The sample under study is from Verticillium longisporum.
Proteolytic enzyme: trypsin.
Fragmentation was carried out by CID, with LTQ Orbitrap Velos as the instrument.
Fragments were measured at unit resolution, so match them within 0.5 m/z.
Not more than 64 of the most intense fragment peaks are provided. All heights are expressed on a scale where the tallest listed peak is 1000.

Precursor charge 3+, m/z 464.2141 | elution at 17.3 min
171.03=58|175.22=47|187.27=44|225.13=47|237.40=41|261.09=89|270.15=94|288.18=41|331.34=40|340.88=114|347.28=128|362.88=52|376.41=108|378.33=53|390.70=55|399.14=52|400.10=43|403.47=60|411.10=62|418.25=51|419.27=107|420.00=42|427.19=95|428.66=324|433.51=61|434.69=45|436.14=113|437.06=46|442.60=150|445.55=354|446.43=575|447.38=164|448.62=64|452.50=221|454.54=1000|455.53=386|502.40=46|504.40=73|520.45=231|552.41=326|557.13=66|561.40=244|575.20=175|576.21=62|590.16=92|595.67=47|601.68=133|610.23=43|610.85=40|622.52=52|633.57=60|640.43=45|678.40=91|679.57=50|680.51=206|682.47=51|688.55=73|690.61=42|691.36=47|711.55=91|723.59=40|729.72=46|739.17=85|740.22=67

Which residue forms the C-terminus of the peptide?
K, that is, lysine.

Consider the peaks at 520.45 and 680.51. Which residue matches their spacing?
The residue matching the gap of 160.06 is cysteine (C) with carbamidomethylation, residue mass 160.03.

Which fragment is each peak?
y5 520.45
y6 680.51
y6 2+ 340.88
y8 2+ 420.00
y11 2+ 561.40
b3 270.15
b7 640.43
b8 711.55
y5-H2O 502.40
y11-H2O 2+ 552.41
y5 2+ or y2 261.09
y3 or y7 2+ 376.41

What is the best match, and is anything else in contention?
  VAVPEGSAC(cam)GSDNK (confidence 99%)

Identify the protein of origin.
6-phosphogluconolactonase like protein (HYQ45_004681, A0A8I2ZSI1), residues 309 to 322.

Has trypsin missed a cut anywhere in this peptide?
None present.